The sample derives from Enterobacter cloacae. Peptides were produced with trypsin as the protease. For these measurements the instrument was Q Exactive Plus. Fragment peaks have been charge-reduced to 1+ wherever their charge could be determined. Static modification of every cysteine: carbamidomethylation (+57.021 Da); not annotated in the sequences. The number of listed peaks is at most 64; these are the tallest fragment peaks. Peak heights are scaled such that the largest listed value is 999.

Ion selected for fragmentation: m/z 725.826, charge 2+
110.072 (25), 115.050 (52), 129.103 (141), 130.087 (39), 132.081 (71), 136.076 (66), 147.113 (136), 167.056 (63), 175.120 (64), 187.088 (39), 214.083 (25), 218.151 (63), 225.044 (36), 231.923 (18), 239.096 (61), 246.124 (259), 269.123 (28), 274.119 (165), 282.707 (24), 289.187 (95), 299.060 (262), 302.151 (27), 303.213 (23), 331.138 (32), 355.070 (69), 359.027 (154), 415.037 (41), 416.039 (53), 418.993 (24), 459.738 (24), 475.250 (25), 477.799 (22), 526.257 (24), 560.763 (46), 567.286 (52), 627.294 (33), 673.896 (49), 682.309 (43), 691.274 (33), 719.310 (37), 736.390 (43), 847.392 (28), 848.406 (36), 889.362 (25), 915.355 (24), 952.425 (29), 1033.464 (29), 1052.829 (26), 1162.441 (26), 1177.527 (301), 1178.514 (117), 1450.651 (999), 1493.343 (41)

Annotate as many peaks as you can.
129.103 [y1-H2O]; 130.087 [y1-NH3]; 147.113 [y1]; 218.151 [y2]; 246.124 [a2]; 274.119 [b2]; 289.187 [y3]; 331.138 [b3]; 459.738 [y9++]; 475.250 [y5]; 560.763 [y11++]; 682.309 [y13++]; 719.310 [y7]; 1033.464 [y10]; 1177.527 [y12]; 1450.651 [prec]

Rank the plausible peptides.
SWGSDAKDEADAAK (strong, 95%)

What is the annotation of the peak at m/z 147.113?
m/z: 147.113 | Ion: y1 | Description: the last residue (K), charge 1+

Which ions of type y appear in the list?
y1, y2, y3, y5, y7, y9, y10, y11, y12 and y13.

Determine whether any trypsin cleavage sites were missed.
Missed after K7; count 1.